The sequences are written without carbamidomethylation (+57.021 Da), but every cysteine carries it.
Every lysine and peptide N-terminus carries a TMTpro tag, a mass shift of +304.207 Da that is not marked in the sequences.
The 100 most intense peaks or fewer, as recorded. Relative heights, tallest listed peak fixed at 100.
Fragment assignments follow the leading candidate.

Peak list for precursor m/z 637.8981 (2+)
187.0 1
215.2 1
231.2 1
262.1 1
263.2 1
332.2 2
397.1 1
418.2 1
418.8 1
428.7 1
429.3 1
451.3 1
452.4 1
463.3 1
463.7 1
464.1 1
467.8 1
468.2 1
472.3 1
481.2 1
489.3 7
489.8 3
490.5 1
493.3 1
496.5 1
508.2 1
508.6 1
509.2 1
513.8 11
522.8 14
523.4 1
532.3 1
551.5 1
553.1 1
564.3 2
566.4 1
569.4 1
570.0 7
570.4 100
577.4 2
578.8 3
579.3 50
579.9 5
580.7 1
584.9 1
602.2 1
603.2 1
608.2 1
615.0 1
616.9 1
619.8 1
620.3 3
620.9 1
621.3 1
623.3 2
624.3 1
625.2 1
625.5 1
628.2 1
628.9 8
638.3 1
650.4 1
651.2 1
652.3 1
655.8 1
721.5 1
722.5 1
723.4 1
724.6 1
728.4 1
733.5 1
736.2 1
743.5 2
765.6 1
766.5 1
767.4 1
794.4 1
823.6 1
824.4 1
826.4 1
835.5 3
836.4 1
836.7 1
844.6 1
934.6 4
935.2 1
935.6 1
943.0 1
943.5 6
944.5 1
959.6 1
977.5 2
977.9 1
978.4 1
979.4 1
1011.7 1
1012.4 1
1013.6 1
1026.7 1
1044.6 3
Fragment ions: y3+ 332.2, precursor-H2O++ 628.9, b4+ 743.5, b6+ 943.5, b6+ iso1 944.5, b7+ 1044.6
ID: ELPVTVTLV, 0.90
Mods: only the fixed ones; Elemental formula: C53[13C]7H104N10[15N]2O17; Intensity explained: 7%; Cleavages seen: 3 of 8; Source protein: Putative cytochrome P450 hydroxylase (KY5_2597, A0A291Q7Z9); Location: 416-424; Organism: Streptomyces formicae; Precursor neutral mass: 1273.782 Da; Order taken from the database: E1-V4, T5-V6, L8-V9

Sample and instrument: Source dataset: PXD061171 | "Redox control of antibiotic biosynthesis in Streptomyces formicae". The origin of the sample is Streptomyces formicae. Sample conditions: material: whole-cell biomass; medium: SFM agar; time: 5 days growth. Enzymatic digestion was performed using trypsin. Fragment spectra were generated by CID and measured on Orbitrap Eclipse. Fragment m/z values are accurate only to about 0.5.